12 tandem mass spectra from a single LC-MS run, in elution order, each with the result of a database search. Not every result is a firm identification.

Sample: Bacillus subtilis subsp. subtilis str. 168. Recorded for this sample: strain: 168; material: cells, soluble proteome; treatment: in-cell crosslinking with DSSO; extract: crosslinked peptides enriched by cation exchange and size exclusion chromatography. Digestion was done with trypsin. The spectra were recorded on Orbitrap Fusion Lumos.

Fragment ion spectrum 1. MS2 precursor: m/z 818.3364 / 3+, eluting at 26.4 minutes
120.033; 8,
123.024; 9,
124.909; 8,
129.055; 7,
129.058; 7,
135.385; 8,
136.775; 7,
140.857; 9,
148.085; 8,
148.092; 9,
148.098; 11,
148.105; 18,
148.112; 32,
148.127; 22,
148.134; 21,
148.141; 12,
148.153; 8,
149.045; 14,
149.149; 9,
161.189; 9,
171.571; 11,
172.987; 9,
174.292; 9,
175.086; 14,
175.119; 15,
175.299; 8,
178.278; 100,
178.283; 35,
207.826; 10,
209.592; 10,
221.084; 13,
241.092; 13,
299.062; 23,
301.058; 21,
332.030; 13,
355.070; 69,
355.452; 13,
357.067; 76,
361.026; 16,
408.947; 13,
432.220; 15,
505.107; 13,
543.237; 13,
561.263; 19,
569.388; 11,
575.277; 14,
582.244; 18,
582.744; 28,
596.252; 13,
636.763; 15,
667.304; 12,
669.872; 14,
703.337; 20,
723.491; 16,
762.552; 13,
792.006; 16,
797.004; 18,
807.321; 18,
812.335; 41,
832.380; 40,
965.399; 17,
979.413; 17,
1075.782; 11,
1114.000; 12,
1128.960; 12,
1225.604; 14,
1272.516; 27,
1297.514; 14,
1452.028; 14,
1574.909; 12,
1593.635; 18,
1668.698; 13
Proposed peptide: unknown

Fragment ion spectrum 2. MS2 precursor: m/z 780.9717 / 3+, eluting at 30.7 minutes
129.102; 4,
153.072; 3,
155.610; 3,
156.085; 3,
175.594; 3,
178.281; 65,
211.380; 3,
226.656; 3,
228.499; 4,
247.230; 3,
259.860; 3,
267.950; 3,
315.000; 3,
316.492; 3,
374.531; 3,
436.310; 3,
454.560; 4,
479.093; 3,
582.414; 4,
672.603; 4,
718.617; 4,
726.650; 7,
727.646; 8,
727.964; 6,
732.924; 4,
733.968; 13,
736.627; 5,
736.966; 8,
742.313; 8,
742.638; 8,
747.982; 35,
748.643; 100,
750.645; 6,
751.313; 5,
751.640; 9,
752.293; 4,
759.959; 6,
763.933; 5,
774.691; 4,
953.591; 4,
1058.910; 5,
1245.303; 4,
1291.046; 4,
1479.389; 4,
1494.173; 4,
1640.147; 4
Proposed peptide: none found

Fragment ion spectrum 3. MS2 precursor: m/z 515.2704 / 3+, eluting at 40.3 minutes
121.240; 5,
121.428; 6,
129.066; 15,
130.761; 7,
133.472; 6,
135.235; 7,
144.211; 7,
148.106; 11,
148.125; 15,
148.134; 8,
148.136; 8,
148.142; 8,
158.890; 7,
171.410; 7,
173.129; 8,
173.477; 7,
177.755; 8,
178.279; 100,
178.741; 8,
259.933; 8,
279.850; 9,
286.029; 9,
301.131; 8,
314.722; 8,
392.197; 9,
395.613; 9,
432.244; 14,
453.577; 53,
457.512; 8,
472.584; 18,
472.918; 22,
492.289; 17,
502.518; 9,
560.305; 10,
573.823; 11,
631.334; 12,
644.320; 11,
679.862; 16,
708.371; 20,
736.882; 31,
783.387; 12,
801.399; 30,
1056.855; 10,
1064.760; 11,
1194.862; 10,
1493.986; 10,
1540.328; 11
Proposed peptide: unknown

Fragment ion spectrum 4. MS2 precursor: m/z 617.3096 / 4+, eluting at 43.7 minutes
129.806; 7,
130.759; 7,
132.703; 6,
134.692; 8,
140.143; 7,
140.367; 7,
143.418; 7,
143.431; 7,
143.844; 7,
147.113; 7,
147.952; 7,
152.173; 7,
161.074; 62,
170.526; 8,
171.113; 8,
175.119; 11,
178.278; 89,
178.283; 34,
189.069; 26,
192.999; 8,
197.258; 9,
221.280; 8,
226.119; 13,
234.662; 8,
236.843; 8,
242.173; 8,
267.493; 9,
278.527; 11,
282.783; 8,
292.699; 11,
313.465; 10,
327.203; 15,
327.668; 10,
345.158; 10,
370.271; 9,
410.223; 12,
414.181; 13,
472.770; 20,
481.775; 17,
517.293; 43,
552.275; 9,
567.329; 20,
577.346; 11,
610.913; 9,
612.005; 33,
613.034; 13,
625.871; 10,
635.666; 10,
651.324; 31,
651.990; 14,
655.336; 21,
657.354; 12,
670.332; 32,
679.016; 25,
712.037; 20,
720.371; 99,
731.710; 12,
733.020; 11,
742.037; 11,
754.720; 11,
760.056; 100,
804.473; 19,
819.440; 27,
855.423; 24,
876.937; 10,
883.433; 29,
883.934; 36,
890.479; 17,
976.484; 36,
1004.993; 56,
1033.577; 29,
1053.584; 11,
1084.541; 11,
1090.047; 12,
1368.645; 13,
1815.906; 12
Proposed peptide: unknown

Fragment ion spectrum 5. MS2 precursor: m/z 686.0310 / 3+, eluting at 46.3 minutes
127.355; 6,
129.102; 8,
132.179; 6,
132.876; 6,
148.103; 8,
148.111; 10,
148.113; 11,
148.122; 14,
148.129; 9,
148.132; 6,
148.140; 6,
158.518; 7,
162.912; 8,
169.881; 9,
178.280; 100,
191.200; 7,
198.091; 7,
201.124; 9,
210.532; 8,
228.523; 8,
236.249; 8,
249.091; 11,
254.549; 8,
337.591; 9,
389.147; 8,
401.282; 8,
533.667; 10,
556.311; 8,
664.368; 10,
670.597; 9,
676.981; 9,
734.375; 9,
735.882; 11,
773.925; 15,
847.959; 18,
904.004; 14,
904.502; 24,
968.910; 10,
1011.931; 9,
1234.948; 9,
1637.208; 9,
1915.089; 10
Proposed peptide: no reliable match

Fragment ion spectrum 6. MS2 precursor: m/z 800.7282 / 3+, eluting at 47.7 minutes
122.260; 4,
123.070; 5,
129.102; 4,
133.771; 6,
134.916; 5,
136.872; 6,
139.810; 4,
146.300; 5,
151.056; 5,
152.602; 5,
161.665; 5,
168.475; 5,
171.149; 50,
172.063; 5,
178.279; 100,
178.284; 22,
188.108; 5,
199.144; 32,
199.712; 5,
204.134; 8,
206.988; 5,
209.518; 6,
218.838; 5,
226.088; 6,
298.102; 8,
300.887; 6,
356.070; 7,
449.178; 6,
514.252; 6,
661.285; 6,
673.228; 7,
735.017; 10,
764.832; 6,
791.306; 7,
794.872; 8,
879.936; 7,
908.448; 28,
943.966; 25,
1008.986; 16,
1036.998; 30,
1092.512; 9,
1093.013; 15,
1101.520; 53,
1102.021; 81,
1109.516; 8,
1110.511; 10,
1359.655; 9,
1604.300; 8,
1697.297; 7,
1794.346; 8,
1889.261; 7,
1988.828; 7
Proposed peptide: LNNATAQM(+15.99)NRTQHALNETTQK
Match probability: 50%
Annotated peaks: 129.102 (y(1)-H2O) | 514.252 (b(5)) | 908.448 (y(15)(2+)) | 943.966 (y(16)(2+)) | 1359.655 (b(12))

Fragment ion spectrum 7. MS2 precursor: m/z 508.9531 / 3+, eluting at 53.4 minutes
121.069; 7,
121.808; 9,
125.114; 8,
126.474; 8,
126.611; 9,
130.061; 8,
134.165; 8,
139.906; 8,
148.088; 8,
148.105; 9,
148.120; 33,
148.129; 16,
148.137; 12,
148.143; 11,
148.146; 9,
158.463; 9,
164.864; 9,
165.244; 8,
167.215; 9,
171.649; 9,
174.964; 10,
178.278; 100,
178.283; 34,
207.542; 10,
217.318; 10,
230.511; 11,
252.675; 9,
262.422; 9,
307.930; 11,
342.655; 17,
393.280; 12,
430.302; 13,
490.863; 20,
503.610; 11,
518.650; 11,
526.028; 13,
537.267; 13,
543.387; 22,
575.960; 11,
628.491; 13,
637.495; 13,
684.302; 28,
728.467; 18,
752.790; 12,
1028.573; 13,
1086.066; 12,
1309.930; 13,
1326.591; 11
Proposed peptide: no confident match

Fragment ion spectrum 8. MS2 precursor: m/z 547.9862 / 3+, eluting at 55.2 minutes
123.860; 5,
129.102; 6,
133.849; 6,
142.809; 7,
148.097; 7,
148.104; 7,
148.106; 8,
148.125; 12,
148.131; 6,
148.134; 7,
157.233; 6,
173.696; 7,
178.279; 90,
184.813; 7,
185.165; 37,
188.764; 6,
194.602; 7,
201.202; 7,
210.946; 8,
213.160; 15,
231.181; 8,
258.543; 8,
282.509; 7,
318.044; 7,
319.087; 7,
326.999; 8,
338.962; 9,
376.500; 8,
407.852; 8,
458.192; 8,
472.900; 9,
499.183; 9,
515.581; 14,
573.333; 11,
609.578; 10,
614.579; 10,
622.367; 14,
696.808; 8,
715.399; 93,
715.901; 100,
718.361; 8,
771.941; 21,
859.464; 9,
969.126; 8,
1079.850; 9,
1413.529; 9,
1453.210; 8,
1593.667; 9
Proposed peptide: no peptide assigned

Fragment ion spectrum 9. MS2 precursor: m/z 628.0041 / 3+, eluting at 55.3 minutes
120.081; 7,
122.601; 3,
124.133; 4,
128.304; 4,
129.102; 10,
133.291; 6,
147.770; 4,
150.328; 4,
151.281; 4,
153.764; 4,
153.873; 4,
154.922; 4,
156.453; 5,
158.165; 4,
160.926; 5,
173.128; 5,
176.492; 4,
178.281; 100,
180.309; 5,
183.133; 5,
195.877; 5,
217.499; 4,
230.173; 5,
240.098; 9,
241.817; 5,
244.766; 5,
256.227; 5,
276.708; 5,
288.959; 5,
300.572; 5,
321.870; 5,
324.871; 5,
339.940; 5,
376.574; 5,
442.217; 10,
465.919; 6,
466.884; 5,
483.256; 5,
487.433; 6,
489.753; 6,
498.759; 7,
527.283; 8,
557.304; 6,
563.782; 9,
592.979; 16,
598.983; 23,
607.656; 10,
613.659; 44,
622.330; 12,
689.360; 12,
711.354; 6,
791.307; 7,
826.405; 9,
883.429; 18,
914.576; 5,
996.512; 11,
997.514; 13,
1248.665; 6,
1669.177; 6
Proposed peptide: not identified

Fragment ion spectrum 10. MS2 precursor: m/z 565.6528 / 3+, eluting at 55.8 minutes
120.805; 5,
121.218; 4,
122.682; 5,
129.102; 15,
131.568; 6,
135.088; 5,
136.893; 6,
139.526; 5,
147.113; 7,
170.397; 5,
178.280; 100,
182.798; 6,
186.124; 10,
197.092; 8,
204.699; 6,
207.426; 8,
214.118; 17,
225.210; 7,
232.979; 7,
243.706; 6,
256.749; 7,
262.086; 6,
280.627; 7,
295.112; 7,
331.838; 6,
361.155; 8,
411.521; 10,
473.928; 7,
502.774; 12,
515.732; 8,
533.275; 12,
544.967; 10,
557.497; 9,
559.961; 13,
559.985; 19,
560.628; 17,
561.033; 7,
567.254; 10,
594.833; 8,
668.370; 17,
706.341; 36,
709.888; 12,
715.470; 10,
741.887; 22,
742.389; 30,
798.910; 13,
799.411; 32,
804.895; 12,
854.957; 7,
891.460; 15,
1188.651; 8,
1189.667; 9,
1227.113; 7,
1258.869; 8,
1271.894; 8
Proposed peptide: no peptide assigned

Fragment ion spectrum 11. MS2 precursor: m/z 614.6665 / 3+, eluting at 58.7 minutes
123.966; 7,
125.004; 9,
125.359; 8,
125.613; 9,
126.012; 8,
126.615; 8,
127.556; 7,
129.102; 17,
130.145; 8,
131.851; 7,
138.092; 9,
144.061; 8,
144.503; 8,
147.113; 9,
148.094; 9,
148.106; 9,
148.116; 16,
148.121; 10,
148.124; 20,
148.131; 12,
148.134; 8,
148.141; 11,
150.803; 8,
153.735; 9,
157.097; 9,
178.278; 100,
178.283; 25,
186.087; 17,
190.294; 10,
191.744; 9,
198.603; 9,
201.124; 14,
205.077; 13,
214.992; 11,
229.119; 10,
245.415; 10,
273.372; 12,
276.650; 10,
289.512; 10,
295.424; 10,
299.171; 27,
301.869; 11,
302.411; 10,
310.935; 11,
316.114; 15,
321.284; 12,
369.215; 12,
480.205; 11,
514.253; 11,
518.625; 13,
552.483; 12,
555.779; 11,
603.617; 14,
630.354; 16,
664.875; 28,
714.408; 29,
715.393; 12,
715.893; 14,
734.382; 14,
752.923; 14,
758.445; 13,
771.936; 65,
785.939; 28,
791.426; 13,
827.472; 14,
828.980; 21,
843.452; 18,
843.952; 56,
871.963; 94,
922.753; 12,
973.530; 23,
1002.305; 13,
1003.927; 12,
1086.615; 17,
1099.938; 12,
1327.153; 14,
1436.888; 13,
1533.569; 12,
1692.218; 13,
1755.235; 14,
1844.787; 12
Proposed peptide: no peptide assigned

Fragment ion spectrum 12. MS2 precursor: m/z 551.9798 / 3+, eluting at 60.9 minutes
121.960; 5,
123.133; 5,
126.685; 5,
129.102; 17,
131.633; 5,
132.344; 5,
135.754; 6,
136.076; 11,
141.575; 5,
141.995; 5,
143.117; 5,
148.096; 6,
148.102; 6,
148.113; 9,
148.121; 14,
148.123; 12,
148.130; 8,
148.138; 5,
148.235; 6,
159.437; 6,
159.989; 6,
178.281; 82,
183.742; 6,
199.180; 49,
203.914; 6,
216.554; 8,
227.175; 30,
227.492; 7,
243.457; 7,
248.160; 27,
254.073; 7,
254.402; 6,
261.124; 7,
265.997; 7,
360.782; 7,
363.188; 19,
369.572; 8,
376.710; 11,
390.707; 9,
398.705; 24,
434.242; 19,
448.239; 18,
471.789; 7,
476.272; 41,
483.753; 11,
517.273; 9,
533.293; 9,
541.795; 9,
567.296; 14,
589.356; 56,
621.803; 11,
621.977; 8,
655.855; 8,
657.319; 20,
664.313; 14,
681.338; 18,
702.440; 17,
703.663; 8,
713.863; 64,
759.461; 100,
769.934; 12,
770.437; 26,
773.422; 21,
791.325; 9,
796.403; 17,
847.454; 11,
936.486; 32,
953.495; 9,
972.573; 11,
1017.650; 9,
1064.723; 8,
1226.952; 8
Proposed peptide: unknown